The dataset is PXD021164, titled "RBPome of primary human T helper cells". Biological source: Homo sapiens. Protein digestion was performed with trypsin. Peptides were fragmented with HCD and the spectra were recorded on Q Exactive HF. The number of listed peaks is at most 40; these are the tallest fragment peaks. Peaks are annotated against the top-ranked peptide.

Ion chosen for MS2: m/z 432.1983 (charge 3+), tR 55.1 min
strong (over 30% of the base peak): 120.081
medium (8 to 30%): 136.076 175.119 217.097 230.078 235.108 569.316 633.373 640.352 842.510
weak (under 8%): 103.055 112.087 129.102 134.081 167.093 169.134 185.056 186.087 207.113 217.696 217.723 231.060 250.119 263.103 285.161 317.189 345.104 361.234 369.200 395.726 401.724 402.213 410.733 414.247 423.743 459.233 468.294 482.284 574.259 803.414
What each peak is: 175.119 is y1, 369.200 is y2, 482.284 is y3, 569.316 is y4, 285.161 is y4^2, 640.352 is y5, 803.414 is y6, 402.213 is y6^2, 459.233 is y7^2, 574.259 is y9^2, 263.103 is b2, 235.108 is a2, 230.078 is internal DN, 231.060 is internal DD, 345.104 is internal DDN, 112.087 is Imm-R-17, 120.081 is Imm-F, 136.076 is Imm-Y
Rank 1: FDDNYASLH(+57.02)R, 90%
Monoisotopic mass: 1293.5738 Da
Precursor mass error: -0.6 ppm
Share of listed intensity explained: 69%
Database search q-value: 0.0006
Protein's organism: Homo sapiens